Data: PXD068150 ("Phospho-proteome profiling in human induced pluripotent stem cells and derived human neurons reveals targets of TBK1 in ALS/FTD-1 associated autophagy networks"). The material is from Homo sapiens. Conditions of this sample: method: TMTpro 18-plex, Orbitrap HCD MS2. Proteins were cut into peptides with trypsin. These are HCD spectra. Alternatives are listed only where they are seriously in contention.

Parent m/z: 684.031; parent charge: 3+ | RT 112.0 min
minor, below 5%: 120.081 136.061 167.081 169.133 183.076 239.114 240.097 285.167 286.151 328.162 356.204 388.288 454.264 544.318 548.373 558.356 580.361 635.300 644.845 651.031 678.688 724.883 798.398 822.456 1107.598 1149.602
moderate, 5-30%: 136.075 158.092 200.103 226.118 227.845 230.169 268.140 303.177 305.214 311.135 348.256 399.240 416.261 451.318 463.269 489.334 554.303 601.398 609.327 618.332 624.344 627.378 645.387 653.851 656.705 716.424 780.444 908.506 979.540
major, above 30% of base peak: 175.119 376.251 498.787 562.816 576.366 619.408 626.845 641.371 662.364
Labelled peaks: {"175.119": "y1 +R", "303.177": "y2 +Q", "416.261": "y3 +L", "544.318": "y4 +Q", "641.371": "y5 +P", "399.240": "y6++ +R", "463.269": "y7++ +Q", "498.787": "y8++ +A", "562.816": "y9++ +Q", "626.845": "y10++ +Q", "662.364": "y11++ +A", "376.251": "b1 +(+304.21)-A", "489.334": "b2 +L", "576.366": "b3 +S", "798.398": "b5 +C(+47.98)A", "158.092": "y1-NH3", "285.167": "y2-H2O", "286.151": "y2-NH3", "624.344": "y5-NH3", "780.444": "y6-NH3", "908.506": "y7-NH3", "979.540": "y8-NH3", "1107.598": "y9-NH3", "554.303": "y9-NH3++", "618.332": "y10-NH3++", "653.851": "y11-NH3++", "558.356": "b3-H2O", "348.256": "a1", "548.373": "a3", "200.103": "internal AQ", "226.118": "internal PQ", "328.162": "internal AQQ", "356.204": "internal AQR", "305.214": "tag ion"}
Rank 1: (+304.21)-ALSC(+47.98)AQQAQRPQLQR
Reliability: 90%
Mods: a TMTpro tag on the N-terminus and trioxidation on C4 | Formula: C77[13C]7H145N27[15N]2O28S | Monoisotopic mass: 2049.0710 Da | Intensity explained: 72% | From protein: Tonsoku-like protein (TONSL, Q96HA7) | Residues: 417-431 | Order not shown by the fragments: none